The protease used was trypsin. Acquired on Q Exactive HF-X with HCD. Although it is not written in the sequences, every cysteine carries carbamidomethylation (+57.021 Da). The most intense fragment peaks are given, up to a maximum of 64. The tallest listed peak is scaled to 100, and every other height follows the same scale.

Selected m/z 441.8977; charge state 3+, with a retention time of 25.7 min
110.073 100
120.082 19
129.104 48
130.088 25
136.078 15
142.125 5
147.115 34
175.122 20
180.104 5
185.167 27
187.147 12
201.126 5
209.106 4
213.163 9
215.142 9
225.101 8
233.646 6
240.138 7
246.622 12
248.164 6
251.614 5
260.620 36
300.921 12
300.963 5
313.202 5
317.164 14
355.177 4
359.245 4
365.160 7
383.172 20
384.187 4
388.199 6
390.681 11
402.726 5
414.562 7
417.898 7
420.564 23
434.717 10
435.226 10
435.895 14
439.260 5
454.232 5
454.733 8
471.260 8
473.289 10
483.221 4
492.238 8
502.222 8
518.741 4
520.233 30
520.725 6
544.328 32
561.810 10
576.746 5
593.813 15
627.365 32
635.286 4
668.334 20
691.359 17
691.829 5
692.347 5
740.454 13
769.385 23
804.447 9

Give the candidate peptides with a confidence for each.
HSSAHLM(ox)ANALR, confident, 99%

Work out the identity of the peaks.
m/z 110.073: imm(H)
m/z 175.122: y1+
m/z 209.106: int(AH)
m/z 225.101: b2+
m/z 251.614: b5-H2O++
m/z 260.620: b5++
m/z 317.164: b6++
m/z 355.177: a4+
m/z 359.245: y3+
m/z 365.160: b4-H2O+
m/z 383.172: b4+
m/z 390.681: b7++
m/z 402.726: y7++
m/z 420.564: p-CH4SO+++
m/z 435.895: p-H2O+++
m/z 439.260: y8-CH4SO++
m/z 471.260: y8++
m/z 473.289: y4+
m/z 483.221: b9++
m/z 492.238: a5+
m/z 502.222: b5-H2O+
m/z 518.741: b10++
m/z 520.233: b5+
m/z 544.328: y5+
m/z 561.810: y11-CH4SO++
m/z 593.813: y11++
m/z 627.365: y6-CH4SO+
m/z 691.359: y6+
m/z 740.454: y7-CH4SO+
m/z 804.447: y7+